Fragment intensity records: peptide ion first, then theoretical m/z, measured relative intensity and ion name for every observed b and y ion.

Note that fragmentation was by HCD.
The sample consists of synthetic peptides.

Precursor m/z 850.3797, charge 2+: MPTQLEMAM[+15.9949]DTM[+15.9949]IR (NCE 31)
(175.119,39) y(1), (229.101,31) b(2), (330.148,63) b(3), (435.238,8) y(3), (458.207,78) b(4)
(536.286,58) y(4), (571.291,32) b(5), (651.313,29) y(5), (700.333,48) b(6), (784.859,45) y(13)^2+
(798.348,40) y(6), (831.374,8) b(7), (869.386,69) y(7), (1000.426,67) y(8), (1129.469,100) y(9)
(1242.553,68) y(10), (1370.611,21) y(11), (1471.659,24) y(12)

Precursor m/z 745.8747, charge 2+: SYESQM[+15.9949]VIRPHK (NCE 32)
(147.113,16) y(1), (251.103,100) b(2), (380.145,30) b(3), (381.224,49) y(3), (467.177,20) b(4)
(537.326,66) y(4), (556.306,43) y(9)^2+, (620.827,36) y(10)^2+, (650.410,38) y(5), (749.478,22) y(6)
(896.513,24) y(7), (1024.572,20) y(8), (1110.525,32) b(9), (1111.604,38) y(9), (1240.647,16) y(10)

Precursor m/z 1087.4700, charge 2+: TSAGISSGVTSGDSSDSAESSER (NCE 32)
(175.119,14) y(1), (189.087,7) b(2), (304.162,3) y(2), (317.146,46) b(4), (391.194,6) y(3)
(430.230,16) b(5), (478.226,30) y(4), (517.262,4) b(6), (607.268,13) y(5), (661.315,3) b(8)
(678.305,9) y(6), (760.384,3) b(9), (765.337,52) y(7), (872.859,3) y(18)^2+, (880.364,10) y(8)
(967.396,14) y(9), (1054.428,46) y(10), (1169.455,13) y(11), (1226.477,41) y(12), (1313.509,58) y(13)
(1414.556,100) y(14), (1513.625,16) y(15), (1570.646,31) y(16), (1657.678,28) y(17), (1744.710,43) y(18)

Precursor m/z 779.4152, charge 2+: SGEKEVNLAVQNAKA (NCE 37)
(145.061,27) b(2), (218.150,100) y(2), (274.103,29) b(3), (289.187,37) y(3), (372.680,12) b(7)^2+
(402.198,33) b(4), (403.230,52) y(4), (429.222,20) b(8)^2+, (464.740,17) b(9)^2+, (635.325,5) b(12)^2+
(642.867,5) y(12)^2+, (701.394,45) y(7), (744.352,41) b(7), (814.478,19) y(8), (857.436,39) b(8)
(1027.589,57) y(10), (1155.600,5) b(11), (1156.632,27) y(11), (1284.727,4) y(12)

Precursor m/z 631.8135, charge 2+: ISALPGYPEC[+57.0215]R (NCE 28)
(201.123,3) b(2), (272.160,26) b(3), (335.150,2) y(2), (385.245,6) b(4), (439.695,26) y(7)^2+
(496.237,4) y(8)^2+, (561.245,10) y(4), (724.308,1) y(5), (781.330,7) y(6), (878.383,100) y(7)
(991.467,4) y(8), (1062.504,3) y(9), (1149.536,3) y(10)

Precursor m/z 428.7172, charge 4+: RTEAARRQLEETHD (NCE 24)
(134.045,25) y(1), (258.156,3) b(2), (271.104,10) y(2), (281.163,3) b(7)^3+, (323.849,5) b(8)^3+
(372.151,11) y(3), (387.199,27) b(3), (404.558,14) b(10)^3+, (421.241,4) b(7)^2+, (442.557,60) y(11)^3+
(447.573,53) b(11)^3+, (458.236,6) b(4), (481.255,100) b(12)^3+, (501.194,7) y(4), (514.244,4) y(8)^2+
(519.253,4) y(13)^3+, (526.941,50) b(13)^3+, (630.237,6) y(5)

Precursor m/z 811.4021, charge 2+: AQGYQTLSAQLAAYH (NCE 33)
(156.077,95) y(1), (200.103,100) b(2), (257.124,87) b(3), (319.140,60) y(2), (390.177,49) y(3)
(420.188,18) b(4), (461.214,45) y(4), (548.246,5) b(5), (574.298,28) y(5), (649.294,3) b(6)
(683.344,1) y(12)^2+, (702.357,12) y(6), (762.378,3) b(7), (773.394,22) y(7), (849.410,2) b(8)
(860.426,50) y(8), (920.447,1) b(9), (973.510,24) y(9), (1048.506,2) b(10), (1074.558,37) y(10)
(1161.590,1) b(11), (1202.616,10) y(11), (1232.627,1) b(12), (1365.680,4) y(12), (1422.701,15) y(13)